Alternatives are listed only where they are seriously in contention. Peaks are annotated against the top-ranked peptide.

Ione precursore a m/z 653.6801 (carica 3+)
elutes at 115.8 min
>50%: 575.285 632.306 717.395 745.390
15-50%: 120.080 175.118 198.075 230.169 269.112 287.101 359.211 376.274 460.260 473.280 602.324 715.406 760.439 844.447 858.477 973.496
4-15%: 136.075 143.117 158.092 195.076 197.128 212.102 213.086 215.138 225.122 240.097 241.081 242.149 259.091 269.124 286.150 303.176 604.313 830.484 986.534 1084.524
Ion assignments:
175.12 y1 +R
303.18 y2 +Q
473.28 y4 +GL
602.32 y5 +E
715.41 y6 +L
844.45 y7 +E
973.50 y8 +E
359.21 b1 +(tmt)-E
460.26 b2 +T
575.29 b3 +N(deam)
632.31 b4 +G
745.39 b5 +L
858.48 b6 +L
986.53 b7 +Q
158.09 y1-NH3
286.15 y2-NH3
1084.52 y9-NH3
604.31 a4
717.40 a5
830.48 a6
241.08 int(EE-H2O)
242.15 int(LQ)
259.09 int(EE)
230.17 cleaved tag
Best hit: (tmt)-ETN(deam)GLLQEELEGLQR
Confidence: secure
Modifications: a TMT 6/10/11-plex tag on the N-terminus and deamidation on N3 | Formula: C80[13C]4H140N21[15N]O31 | Calculated mass: 1958.0159 Da | Mass error: +1.3 ppm | Intensity explained: 75% | Protein's organism: Homo sapiens | Precursor neutral mass: 1958.018 Da

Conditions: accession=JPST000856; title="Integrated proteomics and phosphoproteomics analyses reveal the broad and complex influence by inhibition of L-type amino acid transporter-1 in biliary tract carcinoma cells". The specimen is from Homo sapiens. The sample: strain: KKU-213; material: biliary tract cancer cells; extract: whole proteome. Digested with trypsin. Instrument for these spectra: Q Exactive.